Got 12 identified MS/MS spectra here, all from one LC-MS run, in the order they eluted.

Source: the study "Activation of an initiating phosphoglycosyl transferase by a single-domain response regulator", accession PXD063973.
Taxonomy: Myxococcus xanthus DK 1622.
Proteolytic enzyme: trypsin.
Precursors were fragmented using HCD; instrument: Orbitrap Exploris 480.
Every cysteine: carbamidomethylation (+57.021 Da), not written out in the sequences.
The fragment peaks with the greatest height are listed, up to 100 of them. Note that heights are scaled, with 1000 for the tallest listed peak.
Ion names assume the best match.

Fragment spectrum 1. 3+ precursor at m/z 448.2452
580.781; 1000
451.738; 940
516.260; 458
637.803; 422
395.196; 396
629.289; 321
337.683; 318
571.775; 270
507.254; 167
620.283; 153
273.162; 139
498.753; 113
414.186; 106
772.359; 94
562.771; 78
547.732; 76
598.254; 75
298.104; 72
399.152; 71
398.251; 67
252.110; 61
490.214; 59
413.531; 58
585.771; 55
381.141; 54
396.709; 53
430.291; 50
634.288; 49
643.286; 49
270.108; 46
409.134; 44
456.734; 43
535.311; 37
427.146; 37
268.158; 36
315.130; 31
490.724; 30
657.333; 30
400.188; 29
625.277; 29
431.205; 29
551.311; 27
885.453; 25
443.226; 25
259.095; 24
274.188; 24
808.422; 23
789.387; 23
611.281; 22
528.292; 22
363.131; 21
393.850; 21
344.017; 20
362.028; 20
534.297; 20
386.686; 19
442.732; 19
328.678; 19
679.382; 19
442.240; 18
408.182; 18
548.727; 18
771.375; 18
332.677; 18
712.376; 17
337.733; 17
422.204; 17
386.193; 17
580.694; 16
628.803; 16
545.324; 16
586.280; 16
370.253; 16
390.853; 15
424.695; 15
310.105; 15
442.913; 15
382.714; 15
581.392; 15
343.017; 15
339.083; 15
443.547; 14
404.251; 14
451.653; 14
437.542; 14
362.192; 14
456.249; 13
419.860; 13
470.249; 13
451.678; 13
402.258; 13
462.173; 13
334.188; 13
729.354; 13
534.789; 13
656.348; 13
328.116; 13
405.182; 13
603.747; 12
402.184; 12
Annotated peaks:
268.158,b5(2+)
332.677,b6(2+)
370.253,a4
396.709,b7(2+)
398.251,b4
404.251,y4
442.240,precursor-H2O(3+)
470.249,b8(2+)
498.753,b9(2+)
534.297,y5-NH3
535.311,b5
551.311,y5
679.382,y6
808.422,y7
Sequences that fit:
1. RAAVHEQFGVTK (90%)

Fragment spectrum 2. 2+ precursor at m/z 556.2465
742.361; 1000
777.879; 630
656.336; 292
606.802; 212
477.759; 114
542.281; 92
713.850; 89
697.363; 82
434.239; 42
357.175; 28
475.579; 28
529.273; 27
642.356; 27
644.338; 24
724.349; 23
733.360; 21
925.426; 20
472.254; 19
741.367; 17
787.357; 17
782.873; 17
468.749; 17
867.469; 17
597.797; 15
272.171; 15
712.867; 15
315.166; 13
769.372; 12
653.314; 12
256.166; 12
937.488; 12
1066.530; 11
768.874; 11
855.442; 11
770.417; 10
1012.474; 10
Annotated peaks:
653.314,y5
724.349,y6
925.426,y8
Sequences that fit:
1. ADSNADDLYK (90%)
Probable co-eluting peptide: ASSPQLGAEPR (2+), giving y2 272.171, y4 472.254, y5 529.273, y6 642.356, y7 770.417, y8 867.469

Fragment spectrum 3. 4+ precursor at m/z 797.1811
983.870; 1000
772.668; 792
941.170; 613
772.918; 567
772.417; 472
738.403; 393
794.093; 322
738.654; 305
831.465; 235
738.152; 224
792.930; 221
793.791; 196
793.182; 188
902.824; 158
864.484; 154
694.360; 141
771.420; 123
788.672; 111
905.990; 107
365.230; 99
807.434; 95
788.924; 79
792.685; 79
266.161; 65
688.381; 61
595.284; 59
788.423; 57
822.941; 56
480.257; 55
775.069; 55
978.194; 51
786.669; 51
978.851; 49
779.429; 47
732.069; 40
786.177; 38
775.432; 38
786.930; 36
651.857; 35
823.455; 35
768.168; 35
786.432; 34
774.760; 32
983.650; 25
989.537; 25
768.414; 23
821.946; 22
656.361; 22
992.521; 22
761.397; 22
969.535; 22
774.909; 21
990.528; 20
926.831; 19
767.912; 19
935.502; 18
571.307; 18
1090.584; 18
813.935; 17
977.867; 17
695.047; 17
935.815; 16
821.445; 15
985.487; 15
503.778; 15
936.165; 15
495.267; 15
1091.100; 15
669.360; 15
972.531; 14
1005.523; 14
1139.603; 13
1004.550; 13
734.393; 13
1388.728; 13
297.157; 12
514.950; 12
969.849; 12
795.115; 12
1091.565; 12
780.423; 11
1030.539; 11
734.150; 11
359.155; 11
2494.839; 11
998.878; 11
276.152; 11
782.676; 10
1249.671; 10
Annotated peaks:
266.161,int. HK
297.157,int. PAQ
359.155,int. KDD
365.230,b3
480.257,b4
495.267,y10-NH3(2+)
503.778,y10(2+)
595.284,b5
651.857,y13(2+)
656.361,y20(3+)
688.381,b12(2+)
694.360,b6
732.069,y22(3+)
738.152,y29(4+)
738.403,y29(4+)+i
738.654,y29(4+)+2i
771.420,y16(2+)
772.417,b14(2+)
772.918,b14(2+)+i
774.760,y23(3+)
792.685,precursor-H2O(4+)
792.930,precursor-NH3(4+)
793.182,precursor-NH3(4+)+i
807.434,b7
813.935,b15-H2O(2+)
821.445,y8-NH3
821.946,y17(2+)
822.941,b15(2+)
831.465,y25(3+)
864.484,y26(3+)
902.824,y27(3+)
905.990,y19(2+)
941.170,y28(3+)
983.870,y29(3+)
989.537,y10-NH3
992.521,b9
1004.550,b30(3+)
1090.584,b21(2+)
Sequences that fit:
1. VHKDDVLGQLNRPATPAAPAQPAGPRPNAAR (99%)

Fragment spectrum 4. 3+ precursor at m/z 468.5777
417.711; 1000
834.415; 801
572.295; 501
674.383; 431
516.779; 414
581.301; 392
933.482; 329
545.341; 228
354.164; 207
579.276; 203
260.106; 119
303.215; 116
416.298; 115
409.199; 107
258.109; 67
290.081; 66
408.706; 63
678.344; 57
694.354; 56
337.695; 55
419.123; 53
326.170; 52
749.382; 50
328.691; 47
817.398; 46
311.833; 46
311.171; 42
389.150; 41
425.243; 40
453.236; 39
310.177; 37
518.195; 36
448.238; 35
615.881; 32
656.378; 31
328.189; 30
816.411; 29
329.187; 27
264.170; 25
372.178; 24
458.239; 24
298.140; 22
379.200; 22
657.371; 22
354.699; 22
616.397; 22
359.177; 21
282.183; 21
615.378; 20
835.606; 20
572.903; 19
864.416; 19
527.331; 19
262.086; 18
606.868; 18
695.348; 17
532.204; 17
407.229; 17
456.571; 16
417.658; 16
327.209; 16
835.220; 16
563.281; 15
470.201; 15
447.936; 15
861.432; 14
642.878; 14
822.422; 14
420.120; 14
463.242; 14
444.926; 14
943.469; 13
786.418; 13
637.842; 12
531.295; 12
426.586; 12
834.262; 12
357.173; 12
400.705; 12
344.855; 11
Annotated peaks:
260.106,int. VC
262.086,int. CE-CO
264.170,y4-H2O(2+)
290.081,int. CE
303.215,y2
310.177,int. EVV-H2O
328.189,int. EVV
328.691,y5-H2O(2+)
337.695,y5(2+)
344.855,y8(3+)
354.164,b3-H2O
359.177,int. VVC
372.178,b3
389.150,int. VCE
408.706,y6-H2O(2+)
409.199,y6-NH3(2+)
416.298,y3
417.711,y6(2+)
419.123,int. CEE
453.236,b4-H2O
458.239,y7-H2O(2+)
516.779,y8(2+)
518.195,int. VCEE
527.331,y4-H2O
532.204,int. CEEI
545.341,y4
572.295,y9-H2O(2+)
581.301,y9(2+)
637.842,y10(2+)
656.378,y5-H2O
674.383,y5
816.411,y6-H2O
834.415,y6
933.482,y7
Sequences that fit:
1. EIEVVCEEIKR (99%)

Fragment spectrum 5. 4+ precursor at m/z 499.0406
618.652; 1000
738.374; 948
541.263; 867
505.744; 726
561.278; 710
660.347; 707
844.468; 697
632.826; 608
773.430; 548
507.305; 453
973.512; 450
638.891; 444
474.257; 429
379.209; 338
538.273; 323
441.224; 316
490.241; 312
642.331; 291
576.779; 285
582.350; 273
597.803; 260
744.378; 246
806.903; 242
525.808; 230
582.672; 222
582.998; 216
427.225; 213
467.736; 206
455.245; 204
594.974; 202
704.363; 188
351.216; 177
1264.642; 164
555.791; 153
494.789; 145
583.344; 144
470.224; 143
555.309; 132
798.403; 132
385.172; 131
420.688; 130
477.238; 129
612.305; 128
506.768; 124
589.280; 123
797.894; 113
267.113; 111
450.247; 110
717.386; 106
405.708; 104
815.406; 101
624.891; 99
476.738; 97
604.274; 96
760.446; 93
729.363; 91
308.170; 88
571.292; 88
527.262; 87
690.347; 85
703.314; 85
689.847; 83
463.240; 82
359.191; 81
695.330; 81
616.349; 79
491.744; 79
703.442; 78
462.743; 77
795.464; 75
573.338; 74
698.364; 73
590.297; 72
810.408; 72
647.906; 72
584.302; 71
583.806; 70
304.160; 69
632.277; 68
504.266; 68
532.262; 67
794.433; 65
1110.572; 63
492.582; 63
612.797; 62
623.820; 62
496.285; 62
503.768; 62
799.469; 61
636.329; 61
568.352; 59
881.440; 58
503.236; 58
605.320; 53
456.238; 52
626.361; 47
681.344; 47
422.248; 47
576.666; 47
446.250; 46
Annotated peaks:
359.191,y6(2+)
456.238,y4-H2O
474.257,y4
494.789,precursor-NH3(4+)
496.285,b4
507.305,b13(3+)
525.808,b9(2+)
573.338,b10-H2O(2+)
582.350,b10(2+)
582.672,b15(3+)
589.280,y5
616.349,b16(3+)
638.891,b11(2+)
717.386,y6
760.446,b13(2+)
Sequences that fit:
1. RPIEVVRAELLKDPETK (90%)
Probable co-eluting peptide: AAAAVHPNPGHEALVAWER (4+), giving y2 304.160, y3 490.241, y4 561.278, y5 660.347, y6 773.430, y7 844.468, y8 973.512, y9 1110.572, y11 1264.642

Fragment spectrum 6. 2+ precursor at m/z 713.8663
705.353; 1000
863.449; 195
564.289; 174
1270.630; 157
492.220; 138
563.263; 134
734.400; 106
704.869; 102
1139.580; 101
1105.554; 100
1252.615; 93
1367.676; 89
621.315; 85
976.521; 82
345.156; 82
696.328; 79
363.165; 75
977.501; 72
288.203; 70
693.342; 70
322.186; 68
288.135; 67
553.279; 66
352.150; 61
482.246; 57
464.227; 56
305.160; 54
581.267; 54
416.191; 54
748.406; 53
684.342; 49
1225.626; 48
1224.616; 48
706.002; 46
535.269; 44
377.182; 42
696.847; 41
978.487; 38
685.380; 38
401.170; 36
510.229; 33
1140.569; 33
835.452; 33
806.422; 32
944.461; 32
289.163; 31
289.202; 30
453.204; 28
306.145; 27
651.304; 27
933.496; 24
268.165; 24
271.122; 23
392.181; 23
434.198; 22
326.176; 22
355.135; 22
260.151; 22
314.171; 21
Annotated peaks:
260.151,a2
271.122,b2-NH3
305.160,y2-NH3
322.186,y2
553.279,b9(2+)
564.289,y4
621.315,b5
693.342,y5
704.869,precursor-H2O(2+)
705.353,precursor-NH3(2+)
734.400,b6
806.422,y6
835.452,a7
863.449,b7
976.521,y8
977.501,b8
1105.554,b9
1139.580,y9
1224.616,a10
1225.626,a10+i
1252.615,b10
1270.630,y10
Sequences that fit:
1. RMYGLLENQFR (99%)

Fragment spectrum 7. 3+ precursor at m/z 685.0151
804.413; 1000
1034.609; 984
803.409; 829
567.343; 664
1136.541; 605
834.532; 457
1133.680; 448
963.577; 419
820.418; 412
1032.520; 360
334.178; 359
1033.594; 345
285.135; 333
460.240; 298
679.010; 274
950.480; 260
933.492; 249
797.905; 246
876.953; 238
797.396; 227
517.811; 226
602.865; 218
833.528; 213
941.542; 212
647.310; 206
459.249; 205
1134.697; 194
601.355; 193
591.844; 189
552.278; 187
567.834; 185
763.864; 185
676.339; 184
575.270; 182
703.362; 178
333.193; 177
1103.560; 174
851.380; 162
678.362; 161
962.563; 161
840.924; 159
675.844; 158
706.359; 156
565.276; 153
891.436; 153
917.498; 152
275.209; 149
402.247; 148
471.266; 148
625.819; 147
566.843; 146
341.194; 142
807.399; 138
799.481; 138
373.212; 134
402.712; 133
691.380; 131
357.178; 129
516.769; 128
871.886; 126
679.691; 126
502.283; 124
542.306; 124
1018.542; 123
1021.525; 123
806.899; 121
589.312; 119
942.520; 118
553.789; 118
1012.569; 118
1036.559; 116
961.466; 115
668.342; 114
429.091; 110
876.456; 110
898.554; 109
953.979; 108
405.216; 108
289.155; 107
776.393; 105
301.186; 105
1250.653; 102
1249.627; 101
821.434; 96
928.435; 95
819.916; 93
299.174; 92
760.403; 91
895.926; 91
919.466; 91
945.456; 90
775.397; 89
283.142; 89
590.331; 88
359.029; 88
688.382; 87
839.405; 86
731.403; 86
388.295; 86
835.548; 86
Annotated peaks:
373.212,y3
402.712,y7(2+)
459.249,y8(2+)
460.240,y4
502.283,b4
516.769,y9(2+)
552.278,y10(2+)
575.270,y5
601.355,b5
625.819,y11(2+)
675.844,b12(2+)
676.339,b12(2+)+i
679.010,precursor-H2O(3+)
688.382,b6
703.362,y6
776.393,y14(2+)
797.396,b14(2+)
797.905,b14(2+)+i
803.409,b7
804.413,y7
840.924,b15(2+)
917.498,y8
945.456,b17-NH3(2+)
950.480,b8
953.979,b17(2+)
1021.525,b9
1032.520,y9
1103.560,y10
1136.541,b10
1249.627,b11
Sequences that fit:
1. RLMTVSDFADITKDSPEK (99%)
Probable co-eluting peptide: YAVAEGFQLLKK (2+), giving y2 275.209, b3 334.178, y3 388.295, b4 405.216, y7 833.528

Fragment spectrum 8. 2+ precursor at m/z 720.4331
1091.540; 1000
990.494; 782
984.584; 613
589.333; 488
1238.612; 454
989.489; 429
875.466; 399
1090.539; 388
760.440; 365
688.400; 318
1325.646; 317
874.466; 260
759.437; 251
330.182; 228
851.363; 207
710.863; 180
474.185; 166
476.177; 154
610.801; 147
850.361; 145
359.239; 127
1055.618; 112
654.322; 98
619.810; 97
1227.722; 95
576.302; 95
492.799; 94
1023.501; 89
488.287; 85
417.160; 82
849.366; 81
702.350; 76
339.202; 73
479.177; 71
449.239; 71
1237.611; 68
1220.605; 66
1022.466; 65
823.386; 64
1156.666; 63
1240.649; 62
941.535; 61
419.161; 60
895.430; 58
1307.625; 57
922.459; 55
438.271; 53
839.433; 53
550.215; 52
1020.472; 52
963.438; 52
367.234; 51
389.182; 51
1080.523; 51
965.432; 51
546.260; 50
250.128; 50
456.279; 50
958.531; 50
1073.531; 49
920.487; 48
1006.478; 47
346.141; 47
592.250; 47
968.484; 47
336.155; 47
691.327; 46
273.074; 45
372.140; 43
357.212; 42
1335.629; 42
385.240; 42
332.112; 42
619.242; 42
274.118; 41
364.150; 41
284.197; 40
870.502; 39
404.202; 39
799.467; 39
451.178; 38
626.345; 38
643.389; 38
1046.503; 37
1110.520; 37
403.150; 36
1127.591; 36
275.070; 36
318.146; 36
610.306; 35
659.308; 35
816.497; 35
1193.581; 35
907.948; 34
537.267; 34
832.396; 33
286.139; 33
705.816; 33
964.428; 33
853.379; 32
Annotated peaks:
284.197,b3
367.234,b4-H2O
385.240,b4
438.271,b5-H2O
456.279,b5
492.799,y10(2+)
799.467,y8-NH3
816.497,y8
870.502,y9-NH3
984.584,y10
1055.618,y11
1156.666,y12
1227.722,y13
Sequences that fit:
1. VLATAPASVSLLAAR (90%)
Probable co-eluting peptide: LSFTDDAVTELAR (2+), giving y3 359.239, b4 449.239, y5 589.333, y6 688.400, y7 759.437, y8 874.466, y9 989.489, y10 1090.539, y11 1237.611

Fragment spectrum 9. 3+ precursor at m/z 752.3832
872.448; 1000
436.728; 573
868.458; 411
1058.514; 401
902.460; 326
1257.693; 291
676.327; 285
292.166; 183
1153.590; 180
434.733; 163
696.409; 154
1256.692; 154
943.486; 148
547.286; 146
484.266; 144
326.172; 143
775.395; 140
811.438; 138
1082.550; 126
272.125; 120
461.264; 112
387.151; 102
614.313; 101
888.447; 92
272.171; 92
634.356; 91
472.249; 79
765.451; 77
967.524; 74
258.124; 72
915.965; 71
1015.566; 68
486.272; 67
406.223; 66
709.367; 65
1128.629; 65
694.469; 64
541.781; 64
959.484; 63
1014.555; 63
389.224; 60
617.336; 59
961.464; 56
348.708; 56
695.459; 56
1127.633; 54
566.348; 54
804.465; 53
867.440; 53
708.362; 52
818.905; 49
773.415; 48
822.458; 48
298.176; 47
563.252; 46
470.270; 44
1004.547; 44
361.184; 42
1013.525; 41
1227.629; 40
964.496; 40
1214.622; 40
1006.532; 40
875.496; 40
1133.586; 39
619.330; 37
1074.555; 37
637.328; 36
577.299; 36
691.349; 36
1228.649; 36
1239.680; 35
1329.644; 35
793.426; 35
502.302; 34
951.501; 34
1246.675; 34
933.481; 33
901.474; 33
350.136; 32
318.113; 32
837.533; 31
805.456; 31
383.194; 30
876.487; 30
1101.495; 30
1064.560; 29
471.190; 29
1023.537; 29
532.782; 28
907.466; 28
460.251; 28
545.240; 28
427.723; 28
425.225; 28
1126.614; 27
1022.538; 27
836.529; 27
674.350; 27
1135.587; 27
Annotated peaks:
272.125,int. DGV
292.166,int. PPP
326.172,int. PLD
361.184,y3
383.194,int. PLDG
387.151,int. DGVD
425.225,b4
427.723,y8-H2O(2+)
436.728,y8(2+)
460.251,y4
472.249,y9(2+)
486.272,int. PPPPP
502.302,int. PPPPL
547.286,y5
577.299,int. PPPLDG
619.330,b6
676.327,y6
775.395,y7
818.905,y16(2+)
867.440,y17(2+)
872.448,y8
915.965,y18(2+)
943.486,y9
964.496,y19(2+)
1023.537,b10-H2O
1058.514,y10
1329.644,y13
Sequences that fit:
1. MVPPPPPPLDGVDAPVESVDAR (99%)

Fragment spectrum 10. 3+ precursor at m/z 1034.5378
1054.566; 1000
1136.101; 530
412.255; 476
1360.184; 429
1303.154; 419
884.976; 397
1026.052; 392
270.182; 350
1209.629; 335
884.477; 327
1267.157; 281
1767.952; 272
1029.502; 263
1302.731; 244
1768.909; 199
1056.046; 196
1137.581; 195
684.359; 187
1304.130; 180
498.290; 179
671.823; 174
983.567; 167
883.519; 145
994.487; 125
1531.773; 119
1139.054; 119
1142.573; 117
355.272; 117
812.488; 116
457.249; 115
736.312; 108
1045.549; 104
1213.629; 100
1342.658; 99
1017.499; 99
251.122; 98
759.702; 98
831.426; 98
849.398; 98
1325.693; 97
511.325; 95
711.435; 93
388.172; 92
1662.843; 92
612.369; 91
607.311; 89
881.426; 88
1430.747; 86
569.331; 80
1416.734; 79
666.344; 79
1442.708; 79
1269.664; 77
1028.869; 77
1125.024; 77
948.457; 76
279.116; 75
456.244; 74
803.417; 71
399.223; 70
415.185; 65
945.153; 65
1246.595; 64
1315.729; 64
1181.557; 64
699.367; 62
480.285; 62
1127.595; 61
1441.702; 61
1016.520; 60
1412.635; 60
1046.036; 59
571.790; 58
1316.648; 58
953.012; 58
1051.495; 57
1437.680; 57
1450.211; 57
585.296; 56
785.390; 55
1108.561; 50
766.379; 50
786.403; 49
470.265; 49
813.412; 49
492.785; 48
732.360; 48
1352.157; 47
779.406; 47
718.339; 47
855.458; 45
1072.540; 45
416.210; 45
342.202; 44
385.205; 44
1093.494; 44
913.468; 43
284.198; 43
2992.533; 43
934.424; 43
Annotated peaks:
270.182,b3
284.198,int. GLL
342.202,int. LLD
399.223,int. GLLD
415.185,int. LDAD
416.210,y4
457.249,int. GDKR
480.285,b5-H2O
498.290,b5
569.331,b6
585.296,y6-NH3
666.344,b7-H2O
684.359,b7
699.367,y7
779.406,y15(2+)
813.412,b8-H2O
831.426,b8
855.458,y8
884.477,y17(2+)
884.976,y17(2+)+i
983.567,y9
994.487,b9
1026.052,y20(2+)
1028.869,precursor-NH3(3+)
1045.549,y21-H2O(2+)
1046.036,y21-NH3(2+)
1051.495,b10
1054.566,y21(2+)
1127.595,y22-NH3(2+)
1136.101,y22(2+)
1209.629,y23(2+)
1267.157,y24(2+)
1316.648,b13-H2O
1360.184,y26(2+)
1416.734,y27(2+)
1767.952,y17
Sequences that fit:
1. VGLLDADFYGPSVPLMTGLGDKRPVSPDGK (99%)

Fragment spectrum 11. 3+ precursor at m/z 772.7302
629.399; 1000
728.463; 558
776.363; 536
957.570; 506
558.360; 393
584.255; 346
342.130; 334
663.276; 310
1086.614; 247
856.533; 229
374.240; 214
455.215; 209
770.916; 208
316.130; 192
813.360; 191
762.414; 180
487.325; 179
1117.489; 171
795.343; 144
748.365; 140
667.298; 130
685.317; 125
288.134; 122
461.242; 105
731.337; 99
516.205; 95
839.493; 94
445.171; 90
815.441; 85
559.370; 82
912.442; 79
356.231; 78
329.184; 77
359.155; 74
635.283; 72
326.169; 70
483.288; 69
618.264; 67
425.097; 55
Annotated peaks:
288.134,a2
316.130,b2
326.169,int. LPD
329.184,int. TQV
342.130,int. PDE
356.231,y3-H2O
359.155,int. ETQ
374.240,y3
445.171,b3
455.215,int. LPDE
461.242,int. EAFL
487.325,y4
516.205,b4
558.360,y5
584.255,int. PDELE
629.399,y6
635.283,a5
663.276,b5
728.463,y7
748.365,a6
762.414,y14-NH3(2+)
770.916,y14(2+)
776.363,b6
839.493,y8-NH3
856.533,y8
957.570,y9
1086.614,y10
1117.489,b9
Sequences that fit:
1. WEEAFLPDELETQVAALQVK (99%)

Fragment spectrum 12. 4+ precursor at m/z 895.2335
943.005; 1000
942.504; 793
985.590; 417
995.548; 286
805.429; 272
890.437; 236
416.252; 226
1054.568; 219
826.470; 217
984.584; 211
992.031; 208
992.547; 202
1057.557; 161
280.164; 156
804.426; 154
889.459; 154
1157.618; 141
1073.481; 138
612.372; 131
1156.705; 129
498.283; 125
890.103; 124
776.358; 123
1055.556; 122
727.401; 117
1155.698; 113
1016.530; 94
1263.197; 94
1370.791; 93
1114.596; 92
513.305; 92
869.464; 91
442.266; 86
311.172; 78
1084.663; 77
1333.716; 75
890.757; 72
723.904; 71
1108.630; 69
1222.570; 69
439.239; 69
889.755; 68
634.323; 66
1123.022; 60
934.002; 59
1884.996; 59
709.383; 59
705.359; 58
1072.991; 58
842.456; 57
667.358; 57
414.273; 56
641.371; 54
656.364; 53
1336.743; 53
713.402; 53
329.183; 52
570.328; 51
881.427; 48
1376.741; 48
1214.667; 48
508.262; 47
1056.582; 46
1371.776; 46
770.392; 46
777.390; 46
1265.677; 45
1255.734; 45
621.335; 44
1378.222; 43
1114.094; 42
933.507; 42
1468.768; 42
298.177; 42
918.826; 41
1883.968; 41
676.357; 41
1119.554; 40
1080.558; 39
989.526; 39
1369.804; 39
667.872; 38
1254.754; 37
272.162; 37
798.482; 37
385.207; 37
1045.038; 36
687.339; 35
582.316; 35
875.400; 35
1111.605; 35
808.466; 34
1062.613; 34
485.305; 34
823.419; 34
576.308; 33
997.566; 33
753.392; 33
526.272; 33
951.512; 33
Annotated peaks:
272.162,b3
298.177,y6-NH3(2+)
311.172,b4-H2O
329.183,b4
385.207,int. ADVV
414.273,a5
416.252,y4
439.239,int. PMPI
442.266,b5
498.283,y10(2+)
513.305,b6
526.272,int. PMPIS
612.372,y6
641.371,int. PISIMV
709.383,b8-H2O
727.401,b8
808.466,b9-H2O
826.470,b9
933.507,y19-H2O(2+)
934.002,y19-NH3(2+)
942.504,y19(2+)
943.005,y19(2+)+i
992.031,y20(2+)
995.548,y10
1054.568,b11
1057.557,y21(2+)
1108.630,y11
1114.094,y22(2+)
1114.596,y22(2+)+i
1157.618,y23(2+)
1333.716,b14-H2O
1336.743,y13
1376.741,y27(2+)
Sequences that fit:
1. GITGLADVVPMPISIMVPGGAQHEVIPANTPVPATK (90%)
Probable co-eluting peptide: SFGKDVAVPPILEFLR (2+), giving b6 634.323, b7 705.359, b8 804.426, y8 984.584